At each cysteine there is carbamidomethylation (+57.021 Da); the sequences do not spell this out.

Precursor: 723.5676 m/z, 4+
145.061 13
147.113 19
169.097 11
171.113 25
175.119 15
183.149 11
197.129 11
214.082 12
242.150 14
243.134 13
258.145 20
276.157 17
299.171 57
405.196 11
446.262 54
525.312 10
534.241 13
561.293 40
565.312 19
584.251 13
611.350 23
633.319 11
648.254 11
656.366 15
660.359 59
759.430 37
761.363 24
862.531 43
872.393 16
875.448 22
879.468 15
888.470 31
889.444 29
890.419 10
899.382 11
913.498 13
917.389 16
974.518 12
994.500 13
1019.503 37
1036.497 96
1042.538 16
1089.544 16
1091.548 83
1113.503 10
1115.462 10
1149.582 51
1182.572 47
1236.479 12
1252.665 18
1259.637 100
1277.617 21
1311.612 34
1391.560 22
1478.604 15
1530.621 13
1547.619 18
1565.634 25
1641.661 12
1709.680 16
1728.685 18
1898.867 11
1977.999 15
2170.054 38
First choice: GSSSFECTHYSSHLEYMEVVDGLEK
Probability correct: 0.99
Monoisotopic mass: 2890.2426 Da
Precursor mass error: -0.4 ppm
Cleavages seen: 12 of 24
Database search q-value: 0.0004
Neutral mass: 2890.241 Da
Order not shown by the fragments: G1-S2, S3-H9, Y10-L14, G22-L23
Peak identities: 147.113: y1 +K, 276.157: y2 +E, 446.262: y4 +GL, 561.293: y5 +D, 660.359: y6 +V, 759.430: y7 +V, 888.470: y8 +E, 1019.503: y9 +M, 1182.572: y10 +Y, 1311.612: y11 +E, 1898.867: y16, 145.061: b2 +GS, 1709.680: b15, 258.145: y2-H2O, 214.082: b3-H2O

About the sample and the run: Taxon: Cricetulus griseus. The study asks why mutant Chinese hamster ovary cells (CHO-MG) take up less polyamine and resist the polyamine synthesis inhibitor MGBG. Label-free membrane proteomics compared four biological replicates each of wild-type CHO and CHO-MG cells, alongside genome sequencing and knockdown or complementation of ATP13A3. Sample details: strain: CHO cells; material: cells; extract: membrane fraction. Protease used: trypsin. The peptides were measured on Q Exactive HF. Fragments with a clear isotope pattern were recalculated as singly charged ions.